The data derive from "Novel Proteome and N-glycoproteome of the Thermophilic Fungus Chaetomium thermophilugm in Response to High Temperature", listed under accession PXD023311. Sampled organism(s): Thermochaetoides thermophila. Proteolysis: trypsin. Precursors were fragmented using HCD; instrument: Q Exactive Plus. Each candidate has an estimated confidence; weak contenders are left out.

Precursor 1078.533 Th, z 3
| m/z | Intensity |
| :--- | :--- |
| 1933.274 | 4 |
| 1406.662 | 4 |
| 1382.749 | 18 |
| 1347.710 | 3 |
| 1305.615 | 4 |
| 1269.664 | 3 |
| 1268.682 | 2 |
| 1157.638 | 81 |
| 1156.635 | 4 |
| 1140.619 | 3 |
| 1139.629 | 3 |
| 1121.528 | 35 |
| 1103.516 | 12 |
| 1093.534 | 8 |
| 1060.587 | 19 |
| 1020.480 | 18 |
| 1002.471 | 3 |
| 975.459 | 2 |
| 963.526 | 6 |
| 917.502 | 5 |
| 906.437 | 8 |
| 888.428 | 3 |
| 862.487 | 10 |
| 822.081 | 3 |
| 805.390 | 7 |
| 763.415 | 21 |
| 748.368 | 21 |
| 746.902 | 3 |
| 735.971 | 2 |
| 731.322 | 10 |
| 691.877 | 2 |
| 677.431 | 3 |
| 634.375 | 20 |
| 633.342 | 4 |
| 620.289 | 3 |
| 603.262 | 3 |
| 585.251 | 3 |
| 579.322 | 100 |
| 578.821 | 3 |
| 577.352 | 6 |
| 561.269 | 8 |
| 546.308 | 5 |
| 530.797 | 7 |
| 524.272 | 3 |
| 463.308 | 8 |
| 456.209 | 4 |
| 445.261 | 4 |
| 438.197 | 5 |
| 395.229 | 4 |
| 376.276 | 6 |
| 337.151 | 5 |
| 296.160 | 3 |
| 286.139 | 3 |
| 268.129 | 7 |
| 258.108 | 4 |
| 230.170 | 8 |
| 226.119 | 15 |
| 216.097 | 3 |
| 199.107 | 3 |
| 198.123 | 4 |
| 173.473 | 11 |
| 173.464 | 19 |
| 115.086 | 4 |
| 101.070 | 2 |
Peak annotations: 376.276 (y1); 463.308 (y2); 577.352 (y3); 634.375 (y4); 763.415 (y5); 862.487 (y6); 963.526 (y7); 1060.587 (y8); 530.797 (y8^2); 1157.638 (y9); 579.322 (y9^2); 1382.749 (y11); 691.877 (y11^2); 445.261 (b2); 546.308 (b3); 633.342 (b4); 748.368 (b5); 805.390 (b6); 906.437 (b7); 1020.480 (b8); 1121.528 (b9); 1305.615 (b11); 1406.662 (b12); 1139.629 (y9-H2O); 1140.619 (y9-NH3); 746.902 (y12-H2O^2); 888.428 (b7-H2O); 1002.471 (b8-H2O); 1103.516 (b9-H2O); 1093.534 (a9); 198.123 (QP-CO internal); 199.107 (TP internal); 216.097 (TN internal); 226.119 (QP internal); 258.108 (EQ internal); 268.129 (TPS-H2O internal); 286.139 (TPS internal); 296.160 (PPT internal); 395.229 (PPTV internal); 456.209 (TEQP internal); 524.272 (PPTVE internal); 603.262 (PSTSTE internal); 101.070 (immonium Q); 230.170 (intact tag)
Matches: {"(tmt)-NTTSN(deam)GTNTPSTSTEQPQPPTVEGNSK(tmt)": 0.99}
Molecular formula: C127[13C]8H219N35[15N]2O54
Calculated mass: 3232.5737 Da
Explained intensity: 84%
Cleavages seen: 20 of 26
Protein match: Ribosome maturation protein SDO1 (CTHT_0026450, G0S6J6)
Location: 156-182
Organism: Chaetomium thermophilum
Measured neutral mass: 3232.577 Da